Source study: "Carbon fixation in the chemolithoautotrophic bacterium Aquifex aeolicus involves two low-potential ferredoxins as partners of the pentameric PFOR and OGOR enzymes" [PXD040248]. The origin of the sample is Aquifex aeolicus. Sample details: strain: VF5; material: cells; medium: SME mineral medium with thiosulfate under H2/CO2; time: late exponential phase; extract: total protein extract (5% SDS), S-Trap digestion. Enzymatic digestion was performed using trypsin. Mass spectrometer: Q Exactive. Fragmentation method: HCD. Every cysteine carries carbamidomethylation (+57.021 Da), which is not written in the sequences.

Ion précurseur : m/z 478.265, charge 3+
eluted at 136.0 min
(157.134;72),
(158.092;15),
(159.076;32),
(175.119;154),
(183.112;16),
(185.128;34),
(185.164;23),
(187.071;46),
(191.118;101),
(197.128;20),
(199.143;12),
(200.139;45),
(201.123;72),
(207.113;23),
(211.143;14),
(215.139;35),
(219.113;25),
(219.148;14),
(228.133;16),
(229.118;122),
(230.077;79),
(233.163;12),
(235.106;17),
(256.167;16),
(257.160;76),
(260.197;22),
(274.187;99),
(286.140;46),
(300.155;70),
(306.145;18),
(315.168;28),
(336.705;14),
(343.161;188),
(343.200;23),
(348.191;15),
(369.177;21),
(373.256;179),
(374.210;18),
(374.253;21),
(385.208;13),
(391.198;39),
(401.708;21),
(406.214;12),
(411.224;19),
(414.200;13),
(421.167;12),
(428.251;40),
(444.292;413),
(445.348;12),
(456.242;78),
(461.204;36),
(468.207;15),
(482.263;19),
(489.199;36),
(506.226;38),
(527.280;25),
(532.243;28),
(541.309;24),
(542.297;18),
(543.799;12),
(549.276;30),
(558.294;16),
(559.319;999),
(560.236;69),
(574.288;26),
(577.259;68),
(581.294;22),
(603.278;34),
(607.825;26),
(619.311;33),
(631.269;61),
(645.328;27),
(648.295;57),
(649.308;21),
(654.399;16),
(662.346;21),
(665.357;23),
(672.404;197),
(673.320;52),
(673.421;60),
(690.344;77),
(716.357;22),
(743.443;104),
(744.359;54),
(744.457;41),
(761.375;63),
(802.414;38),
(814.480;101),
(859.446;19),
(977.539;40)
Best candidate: IDNLYAAIDAVVR - secure
PTMs: none
Chemical formula: C64H105N17O20
Theoretical neutral mass: 1431.7722 Da
Bond coverage: 11 of 12
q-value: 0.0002
Protein: Large ribosomal subunit protein uL1 (rplA, O67759)
Residues: 190-202
Precursor neutral mass: 1431.773 Da
Residues the ladder does not order: I1-D2
Interpreted peaks:
y5: 559.319
y4: 444.292
y6: 672.404
b3: 343.161
y3: 373.256
y1: 175.119
b2: 229.118
y7: 743.443
y8: 814.480
y2: 274.187
internal DN: 230.077
b4: 456.242
b6: 690.344
y2-NH3: 257.160
a2: 201.123
internal AI-CO: 157.134
internal AID: 300.155
b7: 761.375
b7-NH3: 744.359
b6-NH3: 673.320
internal DAV: 286.140
internal DA: 187.071
internal NL-CO: 200.139
a4: 428.251
y9: 977.539
internal NLY: 391.198
internal DNLY: 506.226
internal AI: 185.128
b5: 619.311
internal DA-CO: 159.076
a3: 315.168
y5-H2O: 541.309
internal YA-CO: 207.113
a6: 662.346
y5-NH3: 542.297
internal YAA: 306.145
internal YA: 235.106
y6-H2O: 654.399
internal AAI: 256.167
internal NL: 228.133
y1-NH3: 158.092
internal LYA: 348.191
y6++: 336.705
internal DAVV: 385.208
internal VV: 199.143